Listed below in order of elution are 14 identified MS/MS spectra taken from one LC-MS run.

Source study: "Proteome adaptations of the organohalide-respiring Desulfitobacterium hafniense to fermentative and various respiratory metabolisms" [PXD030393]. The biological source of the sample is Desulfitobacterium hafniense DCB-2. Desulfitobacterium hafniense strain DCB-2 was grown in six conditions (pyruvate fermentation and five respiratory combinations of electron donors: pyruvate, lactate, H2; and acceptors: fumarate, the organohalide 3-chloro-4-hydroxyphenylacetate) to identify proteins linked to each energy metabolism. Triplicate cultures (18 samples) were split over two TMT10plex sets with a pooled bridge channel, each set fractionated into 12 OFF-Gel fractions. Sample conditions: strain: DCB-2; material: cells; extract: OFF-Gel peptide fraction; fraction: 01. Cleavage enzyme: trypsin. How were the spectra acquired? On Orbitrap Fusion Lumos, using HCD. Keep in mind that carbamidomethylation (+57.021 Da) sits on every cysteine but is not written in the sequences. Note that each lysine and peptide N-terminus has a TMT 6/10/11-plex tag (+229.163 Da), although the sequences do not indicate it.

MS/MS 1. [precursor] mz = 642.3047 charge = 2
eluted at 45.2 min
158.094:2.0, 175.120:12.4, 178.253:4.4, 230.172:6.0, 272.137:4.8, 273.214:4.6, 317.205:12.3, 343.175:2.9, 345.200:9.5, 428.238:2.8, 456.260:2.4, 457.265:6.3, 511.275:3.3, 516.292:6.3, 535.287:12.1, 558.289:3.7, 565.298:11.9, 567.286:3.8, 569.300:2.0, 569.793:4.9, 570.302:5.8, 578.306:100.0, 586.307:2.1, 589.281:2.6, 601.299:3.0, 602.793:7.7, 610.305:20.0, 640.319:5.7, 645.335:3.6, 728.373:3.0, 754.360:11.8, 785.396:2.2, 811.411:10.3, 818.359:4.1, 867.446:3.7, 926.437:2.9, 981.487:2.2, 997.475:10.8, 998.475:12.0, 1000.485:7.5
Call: DM(ox)M(ox)ENLNR
How sure: 0.99
Calculated mass: 1282.5849 Da
Backbone bonds with an ion: 4 of 7
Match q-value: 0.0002
Residues whose order the peaks leave open: N5-N7
Interpreted peaks: p-CH4SO++ 610.305; y(1) 175.120; a(1) 317.205; b(1) 345.200; y(4) 516.292; tag ion 230.172; y(2)-NH3 272.137; b(5)-CH4SO 818.359; y(5) 645.335; y(6)-CH4SO 728.373; b(2)-CH4SO 428.238; y(1)-NH3 158.094

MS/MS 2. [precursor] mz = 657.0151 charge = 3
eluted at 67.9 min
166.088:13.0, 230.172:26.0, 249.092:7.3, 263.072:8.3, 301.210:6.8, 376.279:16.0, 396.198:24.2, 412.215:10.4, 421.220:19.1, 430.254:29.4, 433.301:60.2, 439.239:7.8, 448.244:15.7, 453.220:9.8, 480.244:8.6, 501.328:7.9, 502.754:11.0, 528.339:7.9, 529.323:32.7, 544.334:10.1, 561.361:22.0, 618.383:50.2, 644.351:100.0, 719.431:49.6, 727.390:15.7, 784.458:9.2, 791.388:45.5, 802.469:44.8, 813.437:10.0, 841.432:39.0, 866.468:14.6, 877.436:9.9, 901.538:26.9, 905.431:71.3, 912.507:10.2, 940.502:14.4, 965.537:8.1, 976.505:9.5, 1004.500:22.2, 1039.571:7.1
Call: AEVDM(ox)NVVM(ox)TGQGK
How sure: 0.99
Calculated mass: 1968.0062 Da
Backbone bonds with an ion: 13 of 13
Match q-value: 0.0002
Residues whose order the peaks leave open: none
Interpreted peaks: b(4) 644.351; b(6) 905.431; y(2) 433.301; y(4) 618.383; y(5) 719.431; b(5) 791.388; y(6)-CH4SO 802.469; b(6)-CH4SO 841.432; b(3) 529.323; b(2) 430.254; y(7)-CH4SO 901.538; tag ion 230.172; b(7) 1004.500; y(3) 561.361; y(1) 376.279; b(5)-CH4SO 727.390; y(6) 866.468; b(7)-CH4SO 940.502; y(3)-NH3 544.334; a(6) 877.436; a(7) 976.505; int. DM(ox) 263.072; y(7) 965.537; a(3) 501.328; int. M(ox)T 249.092; b(8)-CH4SO 1039.571; b(1) 301.210

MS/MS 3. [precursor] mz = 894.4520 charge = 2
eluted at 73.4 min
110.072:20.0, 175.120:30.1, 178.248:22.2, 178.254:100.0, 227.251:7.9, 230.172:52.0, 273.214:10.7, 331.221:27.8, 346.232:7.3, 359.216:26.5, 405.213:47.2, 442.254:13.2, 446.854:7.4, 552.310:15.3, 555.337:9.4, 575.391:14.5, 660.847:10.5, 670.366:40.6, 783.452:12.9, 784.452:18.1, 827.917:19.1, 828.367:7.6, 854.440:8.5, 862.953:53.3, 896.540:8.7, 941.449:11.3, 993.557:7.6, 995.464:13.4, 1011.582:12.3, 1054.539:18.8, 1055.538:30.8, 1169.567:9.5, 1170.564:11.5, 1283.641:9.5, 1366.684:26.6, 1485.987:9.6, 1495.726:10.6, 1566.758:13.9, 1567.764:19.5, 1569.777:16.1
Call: EM(ox)LDLLNHGDTER
How sure: 0.99
Calculated mass: 1786.8723 Da
Backbone bonds with an ion: 7 of 12
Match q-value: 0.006
Residues whose order the peaks leave open: M2-L3, N7-D10, T11-E12
Interpreted peaks: tag ion 230.172; y(3) 405.213; b(4)-CH4SO 670.366; y(1) 175.120; a(1) 331.221; b(1) 359.216; immonium H 110.072; y(9) 1054.539; b(2)-CH4SO 442.254; b(5)-CH4SO 783.452; y(10) isotope 1170.564; y(8) 941.449; y(10) 1169.567; b(3)-CH4SO 555.337; b(6)-CH4SO 896.540; y(7) 828.367

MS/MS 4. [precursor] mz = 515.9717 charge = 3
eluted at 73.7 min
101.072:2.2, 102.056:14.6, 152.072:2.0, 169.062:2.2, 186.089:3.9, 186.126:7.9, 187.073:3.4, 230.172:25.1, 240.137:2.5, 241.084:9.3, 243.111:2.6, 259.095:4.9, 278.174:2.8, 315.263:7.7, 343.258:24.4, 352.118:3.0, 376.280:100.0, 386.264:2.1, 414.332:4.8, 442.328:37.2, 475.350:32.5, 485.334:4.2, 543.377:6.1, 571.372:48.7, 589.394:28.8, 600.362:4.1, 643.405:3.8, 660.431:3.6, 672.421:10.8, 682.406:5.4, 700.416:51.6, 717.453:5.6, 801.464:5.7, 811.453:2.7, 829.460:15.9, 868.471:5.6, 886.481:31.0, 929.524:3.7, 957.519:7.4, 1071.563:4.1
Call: LVEEEGANVK
How sure: 0.99
Calculated mass: 1544.8816 Da
Backbone bonds with an ion: 9 of 9
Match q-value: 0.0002
Residues whose order the peaks leave open: none
Interpreted peaks: y(1) 376.280; b(4) 700.416; b(3) 571.372; b(2) 442.328; y(2) 475.350; b(6) 886.481; y(3) 589.394; tag ion 230.172; b(1) 343.258; b(5) 829.460; immonium E 102.056; a(4) 672.421; int. EE-H2O 241.084; a(1) 315.263; b(7) 957.519; a(3) 543.377; a(5) 801.464; b(6)-H2O 868.471; y(5) 717.453; b(4)-H2O 682.406; int. EE 259.095; a(2) 414.332; b(8) 1071.563; int. AN 186.089; y(4)-NH3 643.405; a(7) 929.524; y(4) 660.431; int. EG 187.073; b(5)-H2O 811.453; int. GAN 243.111; int. EG-H2O 169.062

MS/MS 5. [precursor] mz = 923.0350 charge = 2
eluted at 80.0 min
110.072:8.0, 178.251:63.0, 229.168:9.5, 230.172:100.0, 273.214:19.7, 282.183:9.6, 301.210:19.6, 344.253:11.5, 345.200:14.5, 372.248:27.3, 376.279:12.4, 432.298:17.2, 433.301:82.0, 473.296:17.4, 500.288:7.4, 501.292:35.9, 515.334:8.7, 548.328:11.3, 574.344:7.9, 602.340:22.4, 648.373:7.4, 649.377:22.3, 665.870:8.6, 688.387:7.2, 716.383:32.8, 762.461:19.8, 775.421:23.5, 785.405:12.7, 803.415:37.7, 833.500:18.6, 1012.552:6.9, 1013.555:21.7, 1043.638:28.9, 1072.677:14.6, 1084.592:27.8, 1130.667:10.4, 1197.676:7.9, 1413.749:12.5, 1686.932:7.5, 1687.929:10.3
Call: DLAEDKAEVIAGR
How sure: 0.90
Calculated mass: 1844.0409 Da
Backbone bonds with an ion: 3 of 12
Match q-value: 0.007
Residues whose order the peaks leave open: L2-D5, K6-E8, V9-R13
Interpreted peaks: tag ion 230.172; y(8) 1072.677; b(1) 345.200; y(5) 515.334; b(8)++ 665.870

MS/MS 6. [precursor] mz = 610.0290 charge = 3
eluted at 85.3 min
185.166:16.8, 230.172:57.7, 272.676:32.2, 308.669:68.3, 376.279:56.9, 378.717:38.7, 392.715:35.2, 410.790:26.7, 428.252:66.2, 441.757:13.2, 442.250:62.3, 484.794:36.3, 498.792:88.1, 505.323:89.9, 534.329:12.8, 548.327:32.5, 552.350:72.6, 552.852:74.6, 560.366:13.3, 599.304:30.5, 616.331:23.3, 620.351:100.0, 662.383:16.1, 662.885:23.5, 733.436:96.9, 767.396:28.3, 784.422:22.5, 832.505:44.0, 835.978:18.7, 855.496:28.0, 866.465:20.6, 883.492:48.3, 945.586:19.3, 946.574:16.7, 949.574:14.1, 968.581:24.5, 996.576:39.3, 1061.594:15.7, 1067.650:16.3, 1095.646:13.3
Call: DRDPAVLVLDEK
How sure: 0.99
Calculated mass: 1827.0508 Da
Backbone bonds with an ion: 8 of 11
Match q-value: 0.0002
Residues whose order the peaks leave open: D1-D3, P4-A5
Interpreted peaks: y(3) 620.351; y(4) 733.436; y(2) 505.323; b(7)++ 498.792; b(3)++ 308.669; b(6)++ 442.250; tag ion 230.172; y(1) 376.279; b(6) 883.492; y(5) 832.505; b(7) 996.576; b(5)++ 392.715; b(8)++ 548.327; b(3)-NH3 599.304; b(5)-NH3 767.396; a(6) 855.496; a(7) 968.581; b(10)++ isotope 662.885; b(3) 616.331; b(5) 784.422; b(6)-NH3 866.465; y(6) 945.586; a(8) 1067.650; b(10)++ 662.383; b(8) 1095.646

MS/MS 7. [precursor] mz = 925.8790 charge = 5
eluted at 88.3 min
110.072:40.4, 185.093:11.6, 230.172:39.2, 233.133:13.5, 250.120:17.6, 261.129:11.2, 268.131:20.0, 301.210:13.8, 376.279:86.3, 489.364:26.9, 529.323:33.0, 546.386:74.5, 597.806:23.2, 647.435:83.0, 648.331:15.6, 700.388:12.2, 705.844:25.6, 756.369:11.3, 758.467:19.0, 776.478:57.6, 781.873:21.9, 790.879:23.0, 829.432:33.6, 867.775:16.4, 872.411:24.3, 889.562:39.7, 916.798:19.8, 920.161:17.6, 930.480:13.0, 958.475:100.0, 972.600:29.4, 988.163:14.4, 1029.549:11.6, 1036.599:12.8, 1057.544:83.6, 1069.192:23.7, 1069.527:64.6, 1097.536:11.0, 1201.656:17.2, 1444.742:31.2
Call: AIDNGEEVHTDTSYPIHRPAPAFVDQDPSTVM(ox)LETGIK
How sure: 0.99
Calculated mass: 4624.3161 Da
Backbone bonds with an ion: 21 of 37
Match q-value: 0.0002
Residues whose order the peaks leave open: I2-D3, N4-G5, S13-A22, V24-D25, Q26-D27, P28-V31
Interpreted peaks: b(7) 958.475; y(1) 376.279; b(8) 1057.544; y(4) 647.435; y(3) 546.386; b(27)+++ isotope 1069.527; y(5) 776.478; immonium H 110.072; y(6) 889.562; tag ion 230.172; b(6) 829.432; b(3) 529.323; y(7)-CH4SO 972.600; y(2) 489.364; b(11)++ 705.844; b(14)-H2O++ 872.411; b(27)+++ 1069.192; b(9)++ 597.806; b(13)-H2O++ 790.879; b(23)+++ 916.798; y(5)-H2O 758.467; b(22)+++ 867.775; b(10)++ 648.331; b(25)+++ 988.163; b(1) 301.210; int. M(ox)L-CO 233.133; a(7) 930.480; y(7) 1036.599; b(5) 700.388; a(8) 1029.549; int. PS 185.093; b(12)++ 756.369; int. M(ox)L 261.129

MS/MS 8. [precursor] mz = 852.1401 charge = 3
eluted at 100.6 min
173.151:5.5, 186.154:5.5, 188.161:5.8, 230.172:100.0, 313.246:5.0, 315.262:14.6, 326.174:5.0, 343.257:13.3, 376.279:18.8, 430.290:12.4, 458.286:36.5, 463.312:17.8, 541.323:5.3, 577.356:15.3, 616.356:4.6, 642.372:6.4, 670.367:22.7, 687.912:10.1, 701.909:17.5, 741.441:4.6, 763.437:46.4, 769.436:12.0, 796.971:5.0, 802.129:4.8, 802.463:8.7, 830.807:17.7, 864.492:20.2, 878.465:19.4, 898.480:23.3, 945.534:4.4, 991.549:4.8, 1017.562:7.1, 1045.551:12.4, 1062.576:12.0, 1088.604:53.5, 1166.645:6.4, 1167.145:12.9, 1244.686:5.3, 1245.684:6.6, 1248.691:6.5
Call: LDM(ox)EVEFKPIDWNSK
How sure: 0.99
Calculated mass: 2553.3757 Da
Backbone bonds with an ion: 10 of 14
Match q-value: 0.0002
Residues whose order the peaks leave open: M3-E6, F7-K8
Interpreted peaks: tag ion 230.172; y(7) 1088.604; y(4) 763.437; b(2) 458.286; b(6)-CH4SO 898.480; b(4)-CH4SO 670.367; y(5) 878.465; y(1) 376.279; y(2) 463.312; p-CH4SO+++ 830.807; y(3) 577.356; a(1) 315.262; b(1) 343.257; b(7)-CH4SO 1045.551; a(2) 430.290; b(5)-CH4SO 769.436; b(3)-CH4SO 541.323; y(9)++ 796.971; int. PID 326.174; y(6) 991.549

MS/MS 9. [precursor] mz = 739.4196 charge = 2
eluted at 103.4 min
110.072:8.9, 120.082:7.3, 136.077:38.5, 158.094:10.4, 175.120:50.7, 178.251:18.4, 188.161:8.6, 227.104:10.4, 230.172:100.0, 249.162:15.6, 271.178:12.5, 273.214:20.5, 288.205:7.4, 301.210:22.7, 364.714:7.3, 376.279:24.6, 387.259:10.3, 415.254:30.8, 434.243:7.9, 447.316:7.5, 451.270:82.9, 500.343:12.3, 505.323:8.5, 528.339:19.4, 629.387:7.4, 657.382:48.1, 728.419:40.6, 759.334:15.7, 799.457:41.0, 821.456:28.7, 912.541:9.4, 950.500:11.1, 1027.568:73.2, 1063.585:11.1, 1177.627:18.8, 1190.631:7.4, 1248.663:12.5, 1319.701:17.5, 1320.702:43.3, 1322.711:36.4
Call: ANLEAALDYIR
How sure: 0.99
Calculated mass: 1476.8139 Da
Backbone bonds with an ion: 10 of 10
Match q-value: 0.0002
Residues whose order the peaks leave open: none
Interpreted peaks: tag ion 230.172; y(3) 451.270; b(8) 1027.568; y(1) 175.120; b(4) 657.382; b(6) 799.457; b(5) 728.419; immonium Y 136.077; b(2) 415.254; y(7) 821.456; b(1) 301.210; a(1) 273.214; b(3) 528.339; y(10) 1177.627; y(2)-NH3 271.178; a(3) 500.343; y(8) 950.500; y(9) 1063.585; y(1)-NH3 158.094; a(2) 387.259; b(7) 912.541; y(3)-NH3 434.243; a(4) 629.387; b(9) 1190.631; y(2) 288.205

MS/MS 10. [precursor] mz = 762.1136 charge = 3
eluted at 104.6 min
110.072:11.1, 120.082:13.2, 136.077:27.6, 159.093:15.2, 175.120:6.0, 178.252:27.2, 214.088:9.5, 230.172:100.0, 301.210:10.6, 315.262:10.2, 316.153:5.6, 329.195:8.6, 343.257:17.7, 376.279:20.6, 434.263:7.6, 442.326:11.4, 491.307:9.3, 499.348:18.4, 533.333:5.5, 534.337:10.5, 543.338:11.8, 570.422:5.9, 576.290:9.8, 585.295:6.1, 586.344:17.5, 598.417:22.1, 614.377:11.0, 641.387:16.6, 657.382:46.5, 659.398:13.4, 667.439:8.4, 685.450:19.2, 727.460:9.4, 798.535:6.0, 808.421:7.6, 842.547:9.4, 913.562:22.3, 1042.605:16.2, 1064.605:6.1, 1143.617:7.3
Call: AIEALTEEGWLGVKPGR
How sure: 0.90
Calculated mass: 2283.2993 Da
Backbone bonds with an ion: 8 of 16
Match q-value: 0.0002
Residues whose order the peaks leave open: I2-E3, T6-G9, W10-L11, G12-K14, P15-G16
Interpreted peaks: tag ion 230.172; immonium W 159.093; b(3) 543.338; b(4) 614.377; b(1) 301.210; y(6) 842.547; b(5) 727.460; y(3) 329.195; b(9) 1143.617; y(1) 175.120
Likely also present: IVGVSLDEYQFM(ox)PADK/3 at m/z 762.75, with y(1) 376.279; b(2) 442.326; y(2) 491.307; b(3) 499.348; b(4) 598.417; y(4) 659.398; b(5) 685.450; b(6) 798.535; b(7) 913.562; b(8) 1042.605

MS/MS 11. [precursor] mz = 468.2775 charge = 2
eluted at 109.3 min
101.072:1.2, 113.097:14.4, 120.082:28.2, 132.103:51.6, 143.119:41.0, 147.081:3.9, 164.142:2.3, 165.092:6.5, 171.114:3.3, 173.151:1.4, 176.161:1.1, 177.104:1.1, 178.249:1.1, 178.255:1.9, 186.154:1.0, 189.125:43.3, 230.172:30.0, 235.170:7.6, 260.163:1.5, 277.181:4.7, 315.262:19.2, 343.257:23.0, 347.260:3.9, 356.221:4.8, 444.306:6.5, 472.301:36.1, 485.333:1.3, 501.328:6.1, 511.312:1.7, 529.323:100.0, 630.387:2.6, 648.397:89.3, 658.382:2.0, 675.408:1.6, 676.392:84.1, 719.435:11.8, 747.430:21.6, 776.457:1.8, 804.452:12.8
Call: IEGFAGL
How sure: 0.99
Calculated mass: 934.5327 Da
Backbone bonds with an ion: 6 of 6
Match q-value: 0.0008
Residues whose order the peaks leave open: none
Interpreted peaks: b(3) 529.323; a(4) 648.397; b(4) 676.392; y(1) 132.103; y(2) 189.125; b(2) 472.301; tag ion 230.172; immonium F 120.082; b(1) 343.257; b(5) 747.430; a(1) 315.262; b(6) 804.452; a(5) 719.435; a(2) 444.306; a(3) 501.328; y(2)-H2O 171.114; b(4)-H2O 658.382; a(6) 776.457; b(3)-H2O 511.312; y(3) 260.163

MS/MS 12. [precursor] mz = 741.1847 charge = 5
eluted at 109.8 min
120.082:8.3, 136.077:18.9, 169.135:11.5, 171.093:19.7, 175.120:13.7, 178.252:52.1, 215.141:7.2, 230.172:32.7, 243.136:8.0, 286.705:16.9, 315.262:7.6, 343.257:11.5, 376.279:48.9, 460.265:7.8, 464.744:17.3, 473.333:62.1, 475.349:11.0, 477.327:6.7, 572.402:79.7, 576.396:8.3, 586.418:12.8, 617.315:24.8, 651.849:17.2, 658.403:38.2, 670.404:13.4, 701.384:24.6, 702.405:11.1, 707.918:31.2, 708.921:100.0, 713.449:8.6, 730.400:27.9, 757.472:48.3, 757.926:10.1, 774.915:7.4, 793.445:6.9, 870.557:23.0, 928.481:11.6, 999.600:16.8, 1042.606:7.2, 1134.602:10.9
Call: LVSEVLESNGSSSM(ox)ASVCGSTLSLM(ox)DAGVPVK
How sure: 0.90
Calculated mass: 3700.8615 Da
Backbone bonds with an ion: 8 of 31
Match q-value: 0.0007
Residues whose order the peaks leave open: V2-E4, S8-V29
Interpreted peaks: y(3) 572.402; y(1) 376.279; b(5) 757.472; b(4) 658.403; tag ion 230.172; b(6) 870.557; y(3)++ 286.705; b(7) 999.600; b(1) 343.257; y(2) 475.349; a(1) 315.262

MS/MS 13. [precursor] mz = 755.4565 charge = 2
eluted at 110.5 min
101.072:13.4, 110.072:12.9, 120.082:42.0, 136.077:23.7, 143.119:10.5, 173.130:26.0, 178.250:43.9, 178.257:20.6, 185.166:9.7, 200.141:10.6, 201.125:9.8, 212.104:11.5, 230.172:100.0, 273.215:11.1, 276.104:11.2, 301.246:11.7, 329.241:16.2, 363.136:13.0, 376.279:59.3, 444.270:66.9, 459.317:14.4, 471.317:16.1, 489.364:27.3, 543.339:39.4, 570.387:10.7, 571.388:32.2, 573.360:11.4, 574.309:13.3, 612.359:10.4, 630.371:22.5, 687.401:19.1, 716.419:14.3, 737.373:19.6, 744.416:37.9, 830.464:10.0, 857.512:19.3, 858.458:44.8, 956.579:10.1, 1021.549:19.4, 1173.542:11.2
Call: DTLSFLDLK
How sure: 0.90
Calculated mass: 1508.8856 Da
Backbone bonds with an ion: 2 of 8
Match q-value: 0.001
Residues whose order the peaks leave open: D1-D7
Interpreted peaks: tag ion 230.172; y(1) 376.279; immonium F 120.082; y(2) 489.364; b(7) 1021.549

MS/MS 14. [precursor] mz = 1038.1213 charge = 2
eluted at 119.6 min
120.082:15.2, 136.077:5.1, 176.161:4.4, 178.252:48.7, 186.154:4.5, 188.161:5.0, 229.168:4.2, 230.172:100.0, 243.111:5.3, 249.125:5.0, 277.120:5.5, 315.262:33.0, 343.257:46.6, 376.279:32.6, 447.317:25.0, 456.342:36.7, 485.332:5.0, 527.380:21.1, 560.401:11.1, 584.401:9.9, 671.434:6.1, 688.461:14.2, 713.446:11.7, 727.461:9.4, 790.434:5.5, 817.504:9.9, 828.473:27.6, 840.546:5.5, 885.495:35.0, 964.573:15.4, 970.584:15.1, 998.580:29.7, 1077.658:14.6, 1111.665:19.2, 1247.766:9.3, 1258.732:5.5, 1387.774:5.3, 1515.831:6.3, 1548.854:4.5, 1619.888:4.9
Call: ILAGEDGILFEQLAK
How sure: 0.99
Calculated mass: 2074.2080 Da
Backbone bonds with an ion: 14 of 14
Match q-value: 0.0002
Residues whose order the peaks leave open: none
Interpreted peaks: tag ion 230.172; b(1) 343.257; b(2) 456.342; b(7) 885.495; a(1) 315.262; y(1) 376.279; b(8) 998.580; b(6) 828.473; y(2) 447.317; b(3) 527.380; b(9) 1111.665; y(6) 964.573; immonium F 120.082; a(8) 970.584; y(7) 1077.658; y(4) 688.461; b(5) 713.446; y(3) 560.401; b(4) 584.401; y(5) 817.504; y(9) 1247.766; b(12) 1515.831; y(4)-NH3 671.434; b(10) 1258.732; int. FE 277.120; b(11) 1387.774; int. FE-CO 249.125; y(13) 1619.888; y(12) 1548.854